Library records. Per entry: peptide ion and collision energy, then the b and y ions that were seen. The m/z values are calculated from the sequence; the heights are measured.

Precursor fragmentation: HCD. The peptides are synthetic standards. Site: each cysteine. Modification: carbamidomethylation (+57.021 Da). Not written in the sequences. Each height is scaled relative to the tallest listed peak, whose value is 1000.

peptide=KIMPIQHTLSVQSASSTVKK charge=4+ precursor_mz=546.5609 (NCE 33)
mz: 147.113 i: 325 id: y1;
mz: 159.113 i: 100 id: y4+++;
mz: 217.134 i: 225 id: y6+++;
mz: 242.186 i: 175 id: b2;
mz: 275.208 i: 675 id: y2;
mz: 281.682 i: 125 id: y5++;
mz: 325.198 i: 275 id: y6++;
mz: 360.716 i: 125 id: y7++;
mz: 373.227 i: 300 id: b3;
mz: 374.276 i: 200 id: y3;
mz: 383.886 i: 25 id: b10+++;
mz: 404.232 i: 150 id: y8++;
mz: 424.744 i: 150 id: b7++;
mz: 468.261 i: 75 id: y9++;
mz: 470.280 i: 25 id: b4;
mz: 475.268 i: 275 id: b8++;
mz: 475.324 i: 200 id: y4;
mz: 488.606 i: 25 id: b13+++;
mz: 531.810 i: 300 id: b9++;
mz: 562.356 i: 450 id: y5;
mz: 575.326 i: 1000 id: b10++;
mz: 583.364 i: 75 id: b5;
mz: 604.339 i: 50 id: y17+++;
mz: 617.854 i: 25 id: y12++;
mz: 624.860 i: 350 id: b11++;
mz: 649.388 i: 1000 id: y6;
mz: 668.378 i: 25 id: y13++;
mz: 688.890 i: 175 id: b12++;
mz: 711.422 i: 100 id: b6;
mz: 720.425 i: 300 id: y7;
mz: 732.406 i: 75 id: b13++;
mz: 736.907 i: 50 id: y14++;
mz: 807.457 i: 600 id: y8;
mz: 848.481 i: 50 id: b7;
mz: 906.005 i: 50 id: y17++;
mz: 935.516 i: 75 id: y9

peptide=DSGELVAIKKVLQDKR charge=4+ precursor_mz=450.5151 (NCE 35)
mz: 175.119 i: 380 id: y1;
mz: 203.066 i: 240 id: b2;
mz: 260.088 i: 20 id: b3;
mz: 303.214 i: 890 id: y2;
mz: 330.195 i: 50 id: y5++;
mz: 376.580 i: 40 id: y9+++;
mz: 379.730 i: 20 id: y6++;
mz: 389.130 i: 30 id: b4;
mz: 400.259 i: 220 id: y10+++;
mz: 418.241 i: 100 id: y3;
mz: 433.282 i: 330 id: y11+++;
mz: 443.777 i: 170 id: y7++;
mz: 470.977 i: 240 id: y12+++;
mz: 507.825 i: 480 id: y8++;
mz: 513.991 i: 40 id: y13+++;
mz: 532.998 i: 130 id: y14+++;
mz: 546.299 i: 180 id: y4;
mz: 562.009 i: 20 id: y15+++;
mz: 564.367 i: 280 id: y9++;
mz: 599.885 i: 1000 id: y10++;
mz: 649.419 i: 540 id: y11++;
mz: 659.383 i: 280 id: y5;
mz: 705.961 i: 240 id: y12++;
mz: 758.452 i: 290 id: y6;
mz: 770.483 i: 20 id: y13++;
mz: 798.993 i: 10 id: y14++;
mz: 886.547 i: 270 id: y7;
mz: 1014.642 i: 90 id: y8;
mz: 1198.763 i: 10 id: y10

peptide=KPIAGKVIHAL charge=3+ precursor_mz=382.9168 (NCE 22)
mz: 132.102 i: 63 id: y1;
mz: 203.139 i: 111 id: y2;
mz: 276.679 i: 63 id: y5++;
mz: 298.200 i: 16 id: b6++;
mz: 340.198 i: 48 id: y3;
mz: 347.734 i: 32 id: b7++;
mz: 404.756 i: 32 id: y8++;
mz: 410.276 i: 16 id: b4;
mz: 453.282 i: 143 id: y4;
mz: 461.298 i: 63 id: y9++;
mz: 467.298 i: 63 id: b5;
mz: 472.806 i: 238 id: b9++;
mz: 508.324 i: 143 id: b10++;
mz: 509.824 i: 1000 id: y10++;
mz: 552.350 i: 95 id: y5;
mz: 595.393 i: 48 id: b6;
mz: 737.467 i: 16 id: y7;
mz: 808.504 i: 79 id: y8

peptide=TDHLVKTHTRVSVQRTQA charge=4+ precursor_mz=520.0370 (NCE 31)
mz: 217.082 i: 167 id: b2;
mz: 354.141 i: 333 id: b3;
mz: 428.237 i: 500 id: y11+++;
mz: 461.920 i: 333 id: y12+++;
mz: 467.225 i: 333 id: b4;
mz: 537.641 i: 333 id: y14+++;
mz: 566.293 i: 167 id: b5;
mz: 573.323 i: 333 id: y10++;
mz: 575.336 i: 667 id: y15+++;
mz: 621.022 i: 1000 id: y16+++;
mz: 641.852 i: 500 id: y11++;
mz: 659.364 i: 333 id: y17+++;
mz: 692.376 i: 500 id: y12++

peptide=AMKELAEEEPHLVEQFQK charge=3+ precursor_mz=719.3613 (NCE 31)
mz: 147.113 i: 750 id: y1;
mz: 203.085 i: 250 id: b2;
mz: 275.171 i: 375 id: y2;
mz: 331.180 i: 250 id: b3;
mz: 422.240 i: 375 id: y3;
mz: 460.222 i: 875 id: b4;
mz: 514.780 i: 375 id: y8++;
mz: 550.298 i: 250 id: y4;
mz: 563.306 i: 1000 id: y9++;
mz: 573.307 i: 375 id: b5;
mz: 633.295 i: 250 id: b11++;
mz: 644.344 i: 250 id: b6;
mz: 679.341 i: 500 id: y5;
mz: 692.349 i: 375 id: y11++;
mz: 756.870 i: 375 id: y12++;
mz: 778.409 i: 875 id: y6;
mz: 792.389 i: 875 id: y13++;
mz: 803.893 i: 125 id: b14++;
mz: 848.931 i: 750 id: y14++;
mz: 867.922 i: 250 id: b15++;
mz: 891.493 i: 750 id: y7;
mz: 913.452 i: 875 id: y15++;
mz: 977.499 i: 500 id: y16++;
mz: 1028.552 i: 375 id: y8;
mz: 1031.471 i: 250 id: b9;
mz: 1125.605 i: 1000 id: y9;
mz: 1383.690 i: 125 id: y11

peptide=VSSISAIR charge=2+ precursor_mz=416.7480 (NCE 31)
mz: 175.119 i: 140 id: y1;
mz: 187.108 i: 180 id: b2;
mz: 274.140 i: 10 id: b3;
mz: 280.182 i: 10 id: y5++;
mz: 288.203 i: 40 id: y2;
mz: 359.240 i: 80 id: y3;
mz: 446.272 i: 650 id: y4;
mz: 559.356 i: 230 id: y5;
mz: 646.388 i: 1000 id: y6;
mz: 733.420 i: 970 id: y7

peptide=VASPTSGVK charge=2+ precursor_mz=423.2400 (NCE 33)
mz: 147.113 i: 340 id: y1;
mz: 171.113 i: 560 id: b2;
mz: 258.145 i: 130 id: b3;
mz: 294.671 i: 250 id: y6++;
mz: 303.203 i: 100 id: y3;
mz: 338.187 i: 90 id: y7++;
mz: 390.235 i: 210 id: y4;
mz: 491.282 i: 230 id: y5;
mz: 588.335 i: 610 id: y6;
mz: 600.299 i: 30 id: b7;
mz: 675.367 i: 1000 id: y7;
mz: 746.404 i: 550 id: y8

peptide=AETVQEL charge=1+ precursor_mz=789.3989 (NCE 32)
mz: 132.102 i: 330 id: y1;
mz: 201.087 i: 290 id: b2;
mz: 261.145 i: 30 id: y2;
mz: 302.135 i: 1000 id: b3;
mz: 389.203 i: 230 id: y3;
mz: 401.203 i: 230 id: b4;
mz: 488.271 i: 40 id: y4;
mz: 529.262 i: 70 id: b5;
mz: 658.304 i: 60 id: b6

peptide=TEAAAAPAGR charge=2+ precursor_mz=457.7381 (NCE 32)
mz: 175.119 i: 150 id: y1;
mz: 231.098 i: 790 id: b2;
mz: 302.135 i: 370 id: b3;
mz: 373.172 i: 60 id: b4;
mz: 400.230 i: 400 id: y4;
mz: 471.267 i: 370 id: y5;
mz: 542.305 i: 570 id: y6;
mz: 613.342 i: 480 id: y7;
mz: 684.379 i: 1000 id: y8

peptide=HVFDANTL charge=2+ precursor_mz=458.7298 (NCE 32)
mz: 132.102 i: 370 id: y1;
mz: 233.150 i: 300 id: y2;
mz: 237.135 i: 1000 id: b2;
mz: 250.119 i: 50 id: b4++;
mz: 384.203 i: 210 id: b3;
mz: 499.230 i: 900 id: b4;
mz: 570.267 i: 760 id: b5;
mz: 684.310 i: 560 id: b6;
mz: 785.358 i: 100 id: b7

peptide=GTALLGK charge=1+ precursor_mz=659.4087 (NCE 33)
mz: 147.113 i: 325 id: y1;
mz: 159.076 i: 38 id: b2;
mz: 204.134 i: 675 id: y2;
mz: 230.114 i: 400 id: b3;
mz: 317.218 i: 1000 id: y3;
mz: 343.198 i: 962 id: b4;
mz: 430.302 i: 262 id: y4;
mz: 456.282 i: 175 id: b5;
mz: 501.340 i: 100 id: y5